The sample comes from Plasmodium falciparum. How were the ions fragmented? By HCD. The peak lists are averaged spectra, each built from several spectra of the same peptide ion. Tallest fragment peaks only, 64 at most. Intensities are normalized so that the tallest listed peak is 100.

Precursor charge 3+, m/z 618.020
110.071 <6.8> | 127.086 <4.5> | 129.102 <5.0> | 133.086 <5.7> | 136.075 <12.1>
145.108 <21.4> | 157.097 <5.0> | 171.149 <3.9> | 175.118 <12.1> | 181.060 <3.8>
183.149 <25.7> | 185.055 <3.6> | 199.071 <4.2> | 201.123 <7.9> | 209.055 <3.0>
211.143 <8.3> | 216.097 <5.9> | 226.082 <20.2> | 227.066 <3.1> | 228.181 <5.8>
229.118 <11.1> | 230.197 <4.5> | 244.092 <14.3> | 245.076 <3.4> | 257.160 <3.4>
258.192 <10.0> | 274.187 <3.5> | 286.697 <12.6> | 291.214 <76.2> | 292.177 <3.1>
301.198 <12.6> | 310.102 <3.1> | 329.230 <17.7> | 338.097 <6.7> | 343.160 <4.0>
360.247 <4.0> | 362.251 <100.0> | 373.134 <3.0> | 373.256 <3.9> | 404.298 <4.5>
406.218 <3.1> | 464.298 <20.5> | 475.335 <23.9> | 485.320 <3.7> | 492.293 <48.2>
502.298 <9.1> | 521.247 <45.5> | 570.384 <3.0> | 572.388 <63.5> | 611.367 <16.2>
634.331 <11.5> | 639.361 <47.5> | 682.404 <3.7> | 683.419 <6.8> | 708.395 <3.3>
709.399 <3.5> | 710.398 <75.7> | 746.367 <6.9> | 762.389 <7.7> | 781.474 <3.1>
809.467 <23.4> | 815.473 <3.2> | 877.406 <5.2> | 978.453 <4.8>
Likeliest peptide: [+144.1021]-LAYFAVVENEPIAK[+144.1021]
Estimated confidence: near certain
Modifications: an iTRAQ 4-plex tag on the N-terminus and an iTRAQ 4-plex tag on K14; Theoretical neutral mass: 1851.0386 Da; Matched intensity: 76%; Residues the ladder does not order: V7-E8, N9-E10
Assigned peaks: [(136.075, "imm(Y)"), (145.108, "cleaved tag"), (183.149, "int PI-CO"), (201.123, "int VE-CO"), (211.143, "int PI"), (216.097, "int EN-CO"), (226.082, "int EN-H2O"), (229.118, "int VE"), (230.197, "a(1)"), (244.092, "int EN"), (258.192, "b(1)"), (274.187, "y(1)-NH3"), (286.697, "y(4)²⁺"), (291.214, "y(1)"), (329.230, "b(2)"), (343.160, "int VEN"), (362.251, "y(2)"), (373.134, "int ENE"), (464.298, "a(3)"), (475.335, "y(3)"), (492.293, "b(3)"), (572.388, "y(4)"), (611.367, "a(4)"), (639.361, "b(4)"), (682.404, "a(5)"), (683.419, "y(5)-H2O"), (710.398, "b(5)"), (781.474, "a(6)"), (809.467, "b(6)"), (815.473, "y(6)")]